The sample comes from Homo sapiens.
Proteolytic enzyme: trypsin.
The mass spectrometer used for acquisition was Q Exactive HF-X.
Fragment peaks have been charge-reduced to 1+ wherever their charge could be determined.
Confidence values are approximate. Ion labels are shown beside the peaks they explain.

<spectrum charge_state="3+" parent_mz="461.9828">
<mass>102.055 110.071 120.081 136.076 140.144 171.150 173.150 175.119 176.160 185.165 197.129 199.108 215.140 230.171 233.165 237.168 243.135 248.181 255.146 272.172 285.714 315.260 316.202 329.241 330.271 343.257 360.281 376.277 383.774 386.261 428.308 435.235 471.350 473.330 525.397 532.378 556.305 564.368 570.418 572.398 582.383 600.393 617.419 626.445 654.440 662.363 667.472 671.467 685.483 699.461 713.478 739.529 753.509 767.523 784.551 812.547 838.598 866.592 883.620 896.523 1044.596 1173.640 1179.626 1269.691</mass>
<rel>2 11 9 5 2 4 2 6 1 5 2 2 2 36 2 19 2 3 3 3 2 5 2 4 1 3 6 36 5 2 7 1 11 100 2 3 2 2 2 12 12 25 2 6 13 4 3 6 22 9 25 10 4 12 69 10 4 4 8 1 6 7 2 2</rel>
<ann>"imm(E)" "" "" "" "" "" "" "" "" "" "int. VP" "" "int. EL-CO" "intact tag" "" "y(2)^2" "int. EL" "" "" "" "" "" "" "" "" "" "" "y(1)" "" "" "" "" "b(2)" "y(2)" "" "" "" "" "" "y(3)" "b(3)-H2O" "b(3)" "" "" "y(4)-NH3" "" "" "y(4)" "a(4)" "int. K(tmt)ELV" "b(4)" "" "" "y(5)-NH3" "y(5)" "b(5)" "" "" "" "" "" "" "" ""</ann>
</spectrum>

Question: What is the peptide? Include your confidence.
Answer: LK(tmt)ELVVPK(tmt)
Reliability: 99%

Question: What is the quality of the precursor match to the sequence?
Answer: By calculation the m/z is 461.9828, which means an error of -0.1 ppm.

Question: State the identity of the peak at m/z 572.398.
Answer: For m/z 572.398, the assignment is y(3): the last 3 residues (VPK), charge 1+.